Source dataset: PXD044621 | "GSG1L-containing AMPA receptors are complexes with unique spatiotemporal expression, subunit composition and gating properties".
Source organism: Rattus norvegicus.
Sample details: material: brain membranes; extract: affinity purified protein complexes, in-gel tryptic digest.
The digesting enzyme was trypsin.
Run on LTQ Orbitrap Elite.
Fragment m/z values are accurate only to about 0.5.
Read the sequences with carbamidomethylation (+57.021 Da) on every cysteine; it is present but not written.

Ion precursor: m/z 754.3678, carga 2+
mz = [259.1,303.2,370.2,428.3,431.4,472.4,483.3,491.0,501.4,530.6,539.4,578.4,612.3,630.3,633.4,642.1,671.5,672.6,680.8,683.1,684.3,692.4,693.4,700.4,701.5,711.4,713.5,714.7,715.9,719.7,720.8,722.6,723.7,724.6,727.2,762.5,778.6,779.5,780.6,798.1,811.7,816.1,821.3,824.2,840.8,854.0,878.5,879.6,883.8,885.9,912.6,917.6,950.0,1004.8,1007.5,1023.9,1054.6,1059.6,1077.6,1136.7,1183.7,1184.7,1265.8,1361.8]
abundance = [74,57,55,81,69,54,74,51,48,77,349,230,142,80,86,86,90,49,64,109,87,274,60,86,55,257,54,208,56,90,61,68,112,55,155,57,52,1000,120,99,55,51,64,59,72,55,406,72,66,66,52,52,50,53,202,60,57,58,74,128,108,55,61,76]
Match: ELEEEVSNFQK(+27.99)K
Confidence in the match: 0.90
Molecular formula: C65H102N16O25
Monoisotopic mass: 1506.7202 Da
Matched intensity: 50%
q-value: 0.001
Protein match: Septin-11 (Septin11, B3GNI6)
Taxon: Rattus norvegicus
Measured neutral mass: 1506.721 Da
Order not shown by the fragments: E1-L2, K11-K12
Annotated peaks: 303.2 [y2+] | 431.4 [y3+] | 483.3 [b4-H2O+] | 501.4 [b4+] | 578.4 [y4+] | 612.3 [b5-H2O+] | 630.3 [b5+] | 633.4 [y10++] | 692.4 [y5+] | 693.4 [y5+ iso1] | 711.4 [b6-H2O+] | 779.5 [y6+] | 780.6 [y6+ iso1] | 878.5 [y7+] | 879.6 [y7+ iso1] | 1007.5 [y8+] | 1059.6 [b9-H2O+] | 1077.6 [b9+] | 1136.7 [y9+] | 1265.8 [y10+]